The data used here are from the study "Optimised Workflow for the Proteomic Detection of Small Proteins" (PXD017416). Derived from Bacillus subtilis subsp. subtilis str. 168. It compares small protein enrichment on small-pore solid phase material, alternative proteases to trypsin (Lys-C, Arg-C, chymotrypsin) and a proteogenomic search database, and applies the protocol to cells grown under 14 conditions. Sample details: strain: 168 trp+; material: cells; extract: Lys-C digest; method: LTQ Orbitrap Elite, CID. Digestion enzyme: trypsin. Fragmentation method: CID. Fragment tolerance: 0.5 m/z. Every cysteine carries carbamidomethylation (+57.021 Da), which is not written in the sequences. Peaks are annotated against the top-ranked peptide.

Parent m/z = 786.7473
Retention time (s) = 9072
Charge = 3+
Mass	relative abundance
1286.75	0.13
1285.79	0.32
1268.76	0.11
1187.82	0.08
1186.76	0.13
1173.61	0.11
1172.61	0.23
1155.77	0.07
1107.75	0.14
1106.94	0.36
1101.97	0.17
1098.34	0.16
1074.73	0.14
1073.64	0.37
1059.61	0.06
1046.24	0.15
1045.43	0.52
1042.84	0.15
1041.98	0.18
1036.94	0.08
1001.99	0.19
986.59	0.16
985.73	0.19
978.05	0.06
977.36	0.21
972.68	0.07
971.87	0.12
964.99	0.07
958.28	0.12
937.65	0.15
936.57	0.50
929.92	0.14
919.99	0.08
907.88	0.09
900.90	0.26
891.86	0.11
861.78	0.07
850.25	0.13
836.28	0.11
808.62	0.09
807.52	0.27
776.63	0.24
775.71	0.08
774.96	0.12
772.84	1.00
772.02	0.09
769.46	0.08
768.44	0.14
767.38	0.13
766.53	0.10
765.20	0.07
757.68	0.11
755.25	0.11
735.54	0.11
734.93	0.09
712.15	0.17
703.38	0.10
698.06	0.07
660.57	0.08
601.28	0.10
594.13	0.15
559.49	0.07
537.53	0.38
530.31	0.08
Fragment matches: y(5) (559.49) | y(6) +T (660.57) | y(7) +F (807.52) | y(8) +E (936.57) | y(9) +H (1073.64) | y(9)²⁺ (537.53) | y(10) +I (1186.76) | y(10)²⁺ (594.13) | y(14)²⁺ (836.28) | y(16)²⁺ +DE (958.28) | y(18)²⁺ +SS (1045.43) | y(19)²⁺ +L (1101.97) | b(9) (1059.61) | b(9)²⁺ (530.31) | b(10) +I (1172.61) | b(11) +I (1285.79) | b(12)²⁺ +H (712.15) | b(13)²⁺ +E (776.63) | b(14)²⁺ +F (850.25) | b(17)²⁺ +TGL (985.73) | b(19)²⁺ +LE (1106.94) | b(16)-H2O²⁺ (919.99) | y(7) 13C (808.62) | y(8) 13C (937.65) | y(9) 13C (1074.73) | b(10) 13C (1173.61) | y(10) 13C (1187.82) | b(11) 13C (1286.75)
Candidate sequences: {"[+43.0058]-LLSSDERQSIIHEFTGLLEK": 0.80}
Measured neutral mass: 2357.220 Da